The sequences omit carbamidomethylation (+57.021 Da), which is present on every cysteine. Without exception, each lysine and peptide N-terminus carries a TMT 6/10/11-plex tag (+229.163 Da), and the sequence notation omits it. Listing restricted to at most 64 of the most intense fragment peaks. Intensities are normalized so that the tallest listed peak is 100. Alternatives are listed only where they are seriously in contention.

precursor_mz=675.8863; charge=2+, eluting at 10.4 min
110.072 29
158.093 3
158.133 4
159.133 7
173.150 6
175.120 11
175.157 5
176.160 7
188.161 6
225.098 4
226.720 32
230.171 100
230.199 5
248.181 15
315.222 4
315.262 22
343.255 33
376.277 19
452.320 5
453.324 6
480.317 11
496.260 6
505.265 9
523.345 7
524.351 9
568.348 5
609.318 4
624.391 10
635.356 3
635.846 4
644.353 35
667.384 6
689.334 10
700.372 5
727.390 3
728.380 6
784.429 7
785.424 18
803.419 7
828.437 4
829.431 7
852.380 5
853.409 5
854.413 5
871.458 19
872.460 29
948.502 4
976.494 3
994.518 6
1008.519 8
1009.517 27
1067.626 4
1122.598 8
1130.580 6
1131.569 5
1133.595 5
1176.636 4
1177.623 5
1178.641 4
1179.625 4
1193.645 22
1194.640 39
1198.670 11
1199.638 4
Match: LHSCTFK [high]
Mods: only the fixed ones | Formula: C55[13C]8H101N13[15N]2O15S | Calculated monoisotopic mass: 1349.7531 Da | Precursor error: +3.6 ppm | Explained intensity: 40% | Bond coverage: 6 of 6 | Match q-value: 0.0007 | Order not shown by the fragments: none
Annotation: 110.072 is imm H | 230.171 is intact tag | 315.262 is a1 | 343.255 is b1 | 376.277 is y1 | 452.320 is a2 | 480.317 is b2 | 496.260 is y6-NH3²⁺ | 523.345 is y2 | 624.391 is y3 | 667.384 is precursor-NH3²⁺ | 727.390 is b4 | 784.429 is y4 | 828.437 is b5 | 871.458 is y5 | 1008.519 is y6

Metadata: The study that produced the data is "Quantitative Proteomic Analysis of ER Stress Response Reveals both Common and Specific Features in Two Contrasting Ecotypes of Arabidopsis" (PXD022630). Material from Arabidopsis thaliana was analysed. Conditions of this sample: material: whole seedlings. Protease for the digest: trypsin. For these measurements the instrument was Q Exactive and fragmentation was done by HCD.